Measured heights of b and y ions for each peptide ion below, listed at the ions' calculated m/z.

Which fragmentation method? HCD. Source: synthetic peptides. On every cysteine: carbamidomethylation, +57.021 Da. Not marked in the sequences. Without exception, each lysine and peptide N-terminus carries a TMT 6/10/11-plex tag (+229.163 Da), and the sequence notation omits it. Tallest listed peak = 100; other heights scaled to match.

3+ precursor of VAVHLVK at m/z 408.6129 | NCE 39
499.344 ... 100 b3
400.276 ... 86 b2
475.344 ... 58 y2
376.276 ... 47 y1
329.239 ... 20 b1
588.428 ... 20 y3
318.705 ... 17 b4++
636.403 ... 8 b4
363.247 ... 3 y4++
725.487 ... 1 y4

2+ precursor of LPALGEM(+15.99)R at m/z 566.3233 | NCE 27
343.254 ... 100 b1
322.154 ... 36 y2
789.392 ... 29 y7
810.492 ... 21 b6
175.119 ... 11 y1
624.428 ... 6 b4
511.344 ... 4 b3
395.200 ... 2 y7++
681.450 ... 2 b5
957.528 ... 2 b7
508.218 ... 1 y4
621.302 ... 1 y5

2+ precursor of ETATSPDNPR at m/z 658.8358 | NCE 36
931.457 ... 100 b7
386.215 ... 99 y3
958.459 ... 51 y9
719.377 ... 47 b5
1045.500 ... 43 b8
272.172 ... 36 y2
359.213 ... 32 b1
632.345 ... 29 b4
175.119 ... 23 y1
857.411 ... 18 y8
460.260 ... 16 b2
531.298 ... 16 b3
598.294 ... 13 y5
685.326 ... 13 y6
786.374 ... 13 y7
1142.553 ... 6 b9

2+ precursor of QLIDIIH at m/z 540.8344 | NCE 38
699.424 ... 100 b4
156.077 ... 94 y1
812.508 ... 38 b5
471.313 ... 16 b2
925.592 ... 13 b6
358.229 ... 11 b1
269.161 ... 10 y2
584.397 ... 7 b3
382.245 ... 1 y3

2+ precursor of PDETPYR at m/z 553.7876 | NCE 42
175.119 ... 100 y1
672.340 ... 54 b4
442.250 ... 50 b2
571.292 ... 50 b3
665.325 ... 46 y5
536.283 ... 38 y4
435.235 ... 19 y3
780.352 ... 11 y6

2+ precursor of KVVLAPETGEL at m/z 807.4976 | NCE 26
741.950 ... 100 b10++
485.347 ... 74 b5++
969.686 ... 70 b5
645.309 ... 54 y6
598.394 ... 47 b7++
648.918 ... 44 b8++
898.649 ... 34 b4
677.429 ... 32 b9++
785.565 ... 18 b3
716.346 ... 13 y7
1195.781 ... 10 b7
419.214 ... 9 y4
587.428 ... 8 b1
686.497 ... 8 b2
533.873 ... 5 b6++
261.145 ... 3 y2
1353.851 ... 3 b9
132.102 ... 2 y1
829.430 ... 2 y8
1296.829 ... 2 b8
318.166 ... 1 y3